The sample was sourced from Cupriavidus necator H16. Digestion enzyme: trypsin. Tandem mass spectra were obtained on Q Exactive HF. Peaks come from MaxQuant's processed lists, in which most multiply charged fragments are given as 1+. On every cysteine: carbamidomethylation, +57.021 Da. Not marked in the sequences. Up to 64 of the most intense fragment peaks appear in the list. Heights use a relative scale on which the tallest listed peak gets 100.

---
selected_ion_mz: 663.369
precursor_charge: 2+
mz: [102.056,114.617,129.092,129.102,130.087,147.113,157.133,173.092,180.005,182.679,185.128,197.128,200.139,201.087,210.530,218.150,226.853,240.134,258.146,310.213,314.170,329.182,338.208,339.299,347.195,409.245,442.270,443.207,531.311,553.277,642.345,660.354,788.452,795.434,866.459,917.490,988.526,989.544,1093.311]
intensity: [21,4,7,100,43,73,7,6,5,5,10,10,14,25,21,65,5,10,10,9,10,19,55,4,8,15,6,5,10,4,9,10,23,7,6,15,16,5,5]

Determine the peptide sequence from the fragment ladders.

The precursor's neutral mass is 1324.723 Da, given m/z 663.369 and charge 2+.

We read the y series from the C-terminus, starting from water plus a proton (19.018):
y1 147.113: +128.095 = K
y2 218.150: +71.037 = A
y3 347.195: +129.045 = E
y5 531.311: +184.116 = tentatively A + L/I, order unknown
y6 660.354: +129.043 = E
y7 788.452: +128.098 = K
y8 917.490: +129.038 = E
y9 988.526: +71.036 = A
Spacing between the final y ion and MH+: 337.20 = an open gap

The b-ion series, read from the N-terminus, with a start of 1.007 (one proton):
b 338.208: +337.201 = an open gap
b 409.245: +71.037 = A
b 795.434: +386.189 = an open gap
b 866.459: +71.025 = A

Across the two ladders, b 866.459 to the complement of y 347.195: 113.08 = L/I

That gives [337.201 Da]AEKEALEAK; these steps do not settle the rest. Each L may be isoleucine.

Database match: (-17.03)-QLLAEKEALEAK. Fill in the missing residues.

337.201 = (-17.03)-QLL (calculated 337.200)
Its calculated mass is 1324.724 Da, and the precursor gives 1324.723.

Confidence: very strong
Interpreted peaks: Imm-E = 102.056; y1-H2O+ = 129.102; y1-NH3+ = 130.087; y1+ = 147.113; internal LA-CO = 157.133; internal AE-CO = 173.092; internal LA = 185.128; a2+ = 197.128; y2-H2O+ = 200.139; internal AE = 201.087; y2+ = 218.150; internal EK-H2O = 240.134; internal EK = 258.146; a3+ = 310.213; internal LAE = 314.170; y3-H2O+ = 329.182; b3+ = 338.208; y3+ = 347.195; b4+ = 409.245; y4-H2O+ = 442.270; y5+ = 531.311; y6-H2O+ = 642.345; y6+ = 660.354; y7+ = 788.452; b7+ = 795.434; b8+ = 866.459; y8+ = 917.490; y9+ = 988.526